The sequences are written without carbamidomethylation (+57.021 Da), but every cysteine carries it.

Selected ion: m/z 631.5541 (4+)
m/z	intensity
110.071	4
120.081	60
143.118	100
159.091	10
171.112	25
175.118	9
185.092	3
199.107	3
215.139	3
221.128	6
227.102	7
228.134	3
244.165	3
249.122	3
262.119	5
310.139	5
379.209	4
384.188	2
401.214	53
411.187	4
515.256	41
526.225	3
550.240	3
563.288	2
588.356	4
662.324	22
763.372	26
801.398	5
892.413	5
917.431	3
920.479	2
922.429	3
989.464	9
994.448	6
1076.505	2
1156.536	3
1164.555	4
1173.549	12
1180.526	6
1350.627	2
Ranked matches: {"AVGALHHDPEHWPSPETFNPER": "very strong, 99%"}
PTMs: none
Elemental formula: C113H159N33O34
Theoretical neutral mass: 2522.1727 Da
Precursor mass error: +5.8 ppm
Cleavages seen: 13 of 21
Protein's organism: Homo sapiens
Order taken from the database: A1-V2, A4-D8, P9-H11, P20-E21
What each peak is:
  110.071 imm. H
  120.081 imm. F
  143.118 a2
  159.091 imm. W
  171.112 b2
  175.118 y1
  185.092 int(PS)
  199.107 int(PE-CO)
  221.128 int(TF-CO)
  227.102 int(PE)
  228.134 b3
  249.122 int(TF)
  262.119 int(FN)
  379.209 int(GALH)
  384.188 y3-NH3
  401.214 y3
  411.187 int(PSPE)
  515.256 y4
  550.240 int(PEHW)
  662.324 y5
  763.372 y6
  801.398 b8
  892.413 y7
  922.429 b17-H2O++
  989.464 y8
  1076.505 y9
  1164.555 b11
  1173.549 y10
  1350.627 b12

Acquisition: The sample was prepared from Homo sapiens. Experimental condition: clinical group: histologically normal; time: adult; material: platelets; extract: basic reversed-phase peptide fractionation; method: basic reversed-phase fractionation, LTQ Orbitrap Velos; fraction: 07. Method used for fragmentation: HCD.